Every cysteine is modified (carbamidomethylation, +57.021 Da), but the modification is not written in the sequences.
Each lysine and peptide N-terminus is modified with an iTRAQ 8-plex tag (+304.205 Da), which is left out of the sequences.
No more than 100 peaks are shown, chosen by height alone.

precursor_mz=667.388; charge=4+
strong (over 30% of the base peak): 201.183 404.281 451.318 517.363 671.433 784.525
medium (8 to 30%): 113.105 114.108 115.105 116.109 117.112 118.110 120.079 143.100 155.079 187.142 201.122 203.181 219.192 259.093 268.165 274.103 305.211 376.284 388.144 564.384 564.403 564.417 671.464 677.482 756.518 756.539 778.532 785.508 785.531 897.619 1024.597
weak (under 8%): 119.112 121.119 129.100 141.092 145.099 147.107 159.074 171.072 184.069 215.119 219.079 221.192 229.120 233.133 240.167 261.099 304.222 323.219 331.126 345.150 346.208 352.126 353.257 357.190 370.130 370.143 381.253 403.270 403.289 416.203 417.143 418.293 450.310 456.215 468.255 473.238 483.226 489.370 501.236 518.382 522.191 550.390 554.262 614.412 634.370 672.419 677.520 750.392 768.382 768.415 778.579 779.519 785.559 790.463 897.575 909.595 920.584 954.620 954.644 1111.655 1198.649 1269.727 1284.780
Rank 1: VLPGLIGGSADLASSN[+0.9840]MTLLK, probability 45% or VLPGLLGGSADLASSN[+0.9840]MTLLK, probability 45%
Observed mass: 2665.523 Da
Peak identities under the best match: 113.105 reporter, 114.108 reporter, 115.105 reporter, 116.109 reporter, 117.112 reporter, 118.110 reporter, 119.112 reporter, 121.119 reporter, 155.079 internal PG, 159.074 internal SA, 201.122 internal DL-28, 229.120 internal DL, 268.165 internal LPG, 274.103 internal SAD, 305.211 whole tag, 331.126 internal GSAD, 376.284 a1, 381.253 y4-17^2, 404.281 b1, 451.318 y1, 489.370 a2, 517.363 b2, 564.403 y2, 614.412 b3, 671.433 b4, 677.482 y3, 778.532 y4, 784.525 b5, 785.531 b5+i, 897.619 b6, 954.620 b7, 1024.597 y6, 1111.655 y7, 1198.649 y8, 1269.727 y9

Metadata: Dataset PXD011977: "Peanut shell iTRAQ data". Source organism: Arachis hypogaea. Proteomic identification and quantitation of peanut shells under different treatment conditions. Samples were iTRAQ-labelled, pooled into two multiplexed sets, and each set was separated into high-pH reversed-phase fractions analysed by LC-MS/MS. Conditions of this sample: run type: fraction series; material: shell; extract: high-pH reversed-phase peptide fraction; itraq channels: mixed treatment conditions. The protein sample was treated with trypsin for digestion. Which instrument? TripleTOF 5600.